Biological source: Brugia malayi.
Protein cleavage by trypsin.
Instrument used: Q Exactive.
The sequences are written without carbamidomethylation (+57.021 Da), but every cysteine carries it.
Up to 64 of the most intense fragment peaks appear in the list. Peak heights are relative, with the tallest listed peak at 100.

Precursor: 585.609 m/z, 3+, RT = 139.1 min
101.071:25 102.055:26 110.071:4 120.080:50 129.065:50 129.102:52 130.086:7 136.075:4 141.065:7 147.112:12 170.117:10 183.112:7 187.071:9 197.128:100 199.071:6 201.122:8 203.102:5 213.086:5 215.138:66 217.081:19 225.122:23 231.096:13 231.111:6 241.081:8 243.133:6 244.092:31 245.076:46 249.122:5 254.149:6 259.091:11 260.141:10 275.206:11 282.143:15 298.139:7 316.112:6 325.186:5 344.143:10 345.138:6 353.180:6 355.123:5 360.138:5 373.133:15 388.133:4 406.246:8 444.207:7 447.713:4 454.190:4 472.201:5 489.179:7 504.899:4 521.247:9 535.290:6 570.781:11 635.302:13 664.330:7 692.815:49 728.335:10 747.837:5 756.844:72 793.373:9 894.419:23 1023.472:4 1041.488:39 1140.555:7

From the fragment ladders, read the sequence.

Precursor m/z 585.609, charge 3+, neutral mass 1753.805 Da.

We read the y series from the C-terminus, starting from water plus a proton (19.018):
y1 147.112: +128.094 = K
y2 275.206: +128.094 = K
y3 406.246: +131.040 = M
y4 535.290: +129.044 = E
y5 664.330: +129.040 = E
y6 793.373: +129.043 = E
y7 894.419: +101.046 = T
y8 1041.488: +147.069 = F
y9 1140.555: +99.067 = V
From the final y ion to the whole peptide (MH+): 614.26 = an unassigned stretch

What the steps support is [614.26 Da]VFTEEEMKK; they leave the rest open.

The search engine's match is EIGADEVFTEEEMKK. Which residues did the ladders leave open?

- EIGADE: calculated 614.255, observed 614.26
Calculated mass 1753.808 Da; observed 1753.805 Da.

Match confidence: high, 99%
Fragment matches: y1 at 147.112, y2 at 275.206, y3 at 406.246, y4 at 535.290, y5 at 664.330, y6 at 793.373, y7 at 894.419, y7²⁺ at 447.713, y8 at 1041.488, y8²⁺ at 521.247, y9 at 1140.555, y9²⁺ at 570.781, y10²⁺ at 635.302, y11²⁺ at 692.815, y12²⁺ at 728.335, y13²⁺ at 756.844, y13³⁺ at 504.899, b2 at 243.133, y1-H2O at 129.102, y1-NH3 at 130.086, y8-H2O at 1023.472, y13-H2O²⁺ at 747.837, b2-H2O at 225.122, b3-H2O at 282.143, b4-H2O at 353.180, a1 at 102.055, a2 at 215.138, int. GA-CO at 101.071, int. GA at 129.065, int. AD at 187.071, int. TE-CO at 203.102, int. TE-H2O at 213.086, int. DE-CO at 217.081, int. TE at 231.096, int. FT-H2O at 231.111, int. EE-H2O at 241.081, int. GAD at 244.092, int. DE at 245.076, int. FT at 249.122, int. EE at 259.091, int. MK at 260.141, int. ADE at 316.112, int. DEV at 344.143, int. TEE at 360.138, int. GADE at 373.133, int. EEE at 388.133, int. TEEE at 489.179, immonium F at 120.080